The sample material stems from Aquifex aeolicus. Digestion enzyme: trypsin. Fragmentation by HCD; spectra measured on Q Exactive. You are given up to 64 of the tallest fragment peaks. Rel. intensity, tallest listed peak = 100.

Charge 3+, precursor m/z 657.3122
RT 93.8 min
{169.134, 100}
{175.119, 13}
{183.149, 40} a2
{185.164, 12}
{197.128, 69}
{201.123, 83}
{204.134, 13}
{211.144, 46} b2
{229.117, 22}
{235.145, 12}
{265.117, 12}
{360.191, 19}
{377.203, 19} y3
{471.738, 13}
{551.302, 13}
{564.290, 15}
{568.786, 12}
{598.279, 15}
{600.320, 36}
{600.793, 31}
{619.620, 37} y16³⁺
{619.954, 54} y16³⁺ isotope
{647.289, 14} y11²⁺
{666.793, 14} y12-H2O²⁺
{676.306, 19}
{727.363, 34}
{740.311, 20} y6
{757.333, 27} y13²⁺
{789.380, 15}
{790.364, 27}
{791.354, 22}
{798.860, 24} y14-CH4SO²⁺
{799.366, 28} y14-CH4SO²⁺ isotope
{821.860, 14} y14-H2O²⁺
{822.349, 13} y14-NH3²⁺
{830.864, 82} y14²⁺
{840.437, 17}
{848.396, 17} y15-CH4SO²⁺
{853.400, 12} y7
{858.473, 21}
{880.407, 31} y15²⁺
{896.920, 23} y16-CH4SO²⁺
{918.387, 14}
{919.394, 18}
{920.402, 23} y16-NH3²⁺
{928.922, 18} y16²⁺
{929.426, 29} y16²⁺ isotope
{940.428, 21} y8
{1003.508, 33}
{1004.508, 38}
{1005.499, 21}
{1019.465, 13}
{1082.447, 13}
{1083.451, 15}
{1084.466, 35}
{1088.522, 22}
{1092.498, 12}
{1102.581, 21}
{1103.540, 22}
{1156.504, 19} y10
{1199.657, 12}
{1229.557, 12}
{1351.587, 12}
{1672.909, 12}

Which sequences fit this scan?
IPVFYGHSESISM(+15.99)ETEK - high, 99%